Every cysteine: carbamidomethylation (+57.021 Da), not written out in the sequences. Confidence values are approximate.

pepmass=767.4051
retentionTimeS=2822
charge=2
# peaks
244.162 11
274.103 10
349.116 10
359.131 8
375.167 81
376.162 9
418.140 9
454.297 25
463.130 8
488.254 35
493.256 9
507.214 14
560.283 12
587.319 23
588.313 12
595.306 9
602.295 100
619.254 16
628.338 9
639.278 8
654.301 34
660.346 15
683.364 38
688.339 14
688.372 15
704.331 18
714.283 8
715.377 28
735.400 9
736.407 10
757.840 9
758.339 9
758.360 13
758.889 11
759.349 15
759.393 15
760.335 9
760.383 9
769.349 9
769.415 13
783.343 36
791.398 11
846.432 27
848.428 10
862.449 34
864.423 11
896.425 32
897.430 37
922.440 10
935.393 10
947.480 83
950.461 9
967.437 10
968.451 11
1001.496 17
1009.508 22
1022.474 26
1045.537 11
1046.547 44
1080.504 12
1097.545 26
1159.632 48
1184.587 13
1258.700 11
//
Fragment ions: 244.162 [y2], 375.167 [b3], 454.297 [y4], 488.254 [b4], 587.319 [b5], 683.364 [y7], 688.372 [b6], 735.400 [precursor-CH4SO++], 758.889 [precursor-NH3++], 759.393 [precursor-NH3++ iso1], 846.432 [y8], 947.480 [y9], 1046.547 [y10], 1080.504 [b10], 1159.632 [y11], 1258.700 [y12]
Proposed peptide: M[+15.9949]QVLVTYGGDPIPK - 99%
Chemical formula: C69H112N16O21S
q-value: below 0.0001
Protein: Filamin-B (FLNB, O75369)
Position in protein: 918-931
Organism: Homo sapiens
Neutral mass: 1532.796 Da
Stretches of unproven order: M1-Q2, G8-D10, P11-I12, P13-K14

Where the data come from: The biological material was derived from Homo sapiens. Digestion was done with trypsin. MS instrument: autoflex.